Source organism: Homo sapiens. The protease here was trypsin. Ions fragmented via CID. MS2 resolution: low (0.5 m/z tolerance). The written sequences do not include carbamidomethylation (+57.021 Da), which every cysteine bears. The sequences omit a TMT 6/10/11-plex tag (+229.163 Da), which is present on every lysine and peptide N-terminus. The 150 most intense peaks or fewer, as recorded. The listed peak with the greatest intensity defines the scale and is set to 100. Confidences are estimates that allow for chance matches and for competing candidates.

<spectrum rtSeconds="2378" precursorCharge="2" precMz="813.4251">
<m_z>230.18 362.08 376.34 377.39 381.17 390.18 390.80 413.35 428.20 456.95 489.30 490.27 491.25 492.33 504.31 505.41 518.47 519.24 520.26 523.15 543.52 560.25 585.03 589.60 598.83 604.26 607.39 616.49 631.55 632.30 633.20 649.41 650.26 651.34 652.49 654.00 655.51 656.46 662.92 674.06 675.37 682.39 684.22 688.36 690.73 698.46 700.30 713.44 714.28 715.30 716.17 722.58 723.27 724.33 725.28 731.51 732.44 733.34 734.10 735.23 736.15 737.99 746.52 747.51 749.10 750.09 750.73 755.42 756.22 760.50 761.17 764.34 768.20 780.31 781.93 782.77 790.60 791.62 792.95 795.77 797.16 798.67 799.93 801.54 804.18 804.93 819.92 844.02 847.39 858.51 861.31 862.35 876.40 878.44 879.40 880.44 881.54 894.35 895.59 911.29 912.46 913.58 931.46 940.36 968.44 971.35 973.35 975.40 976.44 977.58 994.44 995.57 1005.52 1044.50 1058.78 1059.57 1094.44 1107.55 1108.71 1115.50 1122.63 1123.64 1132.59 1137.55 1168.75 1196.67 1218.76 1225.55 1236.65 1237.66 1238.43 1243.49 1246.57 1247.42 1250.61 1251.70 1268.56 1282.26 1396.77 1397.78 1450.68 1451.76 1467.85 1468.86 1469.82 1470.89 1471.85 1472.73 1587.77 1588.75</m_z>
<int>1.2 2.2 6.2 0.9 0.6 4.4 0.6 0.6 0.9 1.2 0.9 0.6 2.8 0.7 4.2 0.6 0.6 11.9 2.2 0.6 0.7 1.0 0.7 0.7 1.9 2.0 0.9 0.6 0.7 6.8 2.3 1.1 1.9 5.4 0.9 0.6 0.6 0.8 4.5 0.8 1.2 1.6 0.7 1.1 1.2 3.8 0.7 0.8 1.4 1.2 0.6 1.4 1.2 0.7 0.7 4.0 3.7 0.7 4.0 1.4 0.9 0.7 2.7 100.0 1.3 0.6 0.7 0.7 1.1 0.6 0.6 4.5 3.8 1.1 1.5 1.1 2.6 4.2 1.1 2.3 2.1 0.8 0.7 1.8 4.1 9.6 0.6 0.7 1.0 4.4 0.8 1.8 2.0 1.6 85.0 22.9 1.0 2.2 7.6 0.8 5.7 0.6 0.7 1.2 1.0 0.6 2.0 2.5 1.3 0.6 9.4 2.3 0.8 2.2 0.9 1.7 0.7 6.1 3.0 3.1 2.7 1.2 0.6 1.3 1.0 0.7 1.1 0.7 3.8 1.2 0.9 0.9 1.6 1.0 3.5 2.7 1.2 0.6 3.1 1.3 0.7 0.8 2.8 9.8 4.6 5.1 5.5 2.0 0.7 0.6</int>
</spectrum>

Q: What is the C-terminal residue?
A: K, lysine.

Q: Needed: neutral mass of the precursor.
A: The expression (m/z − 1.00728) × 2 evaluates to 1624.836 Da.

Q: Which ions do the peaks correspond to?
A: y1 (376.34); y2 (504.31); y3 (651.34); y5 (879.40); y6 (994.44); y7 (1107.55); y8 (1236.65); b1 (390.18); b2 (519.24); b3 (632.30); b4 (747.51); b6 (975.40); b7 (1122.63); b8 (1250.61); a2 (491.25); y1 M+1 (377.39); y2 M+1 (505.41); b2 M+1 (520.26); b3 M+1 (633.20); y3 M+1 (652.49); y5 M+1 (880.44); y6 M+1 (995.57); y7 M+1 (1108.71); b7 M+1 (1123.64); y8 M+1 (1237.66); b8 M+1 (1251.70)

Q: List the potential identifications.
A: CEIDPMFQK
Match probability: 99%

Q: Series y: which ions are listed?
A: y1, y2, y3, y5, y6, y7 and y8.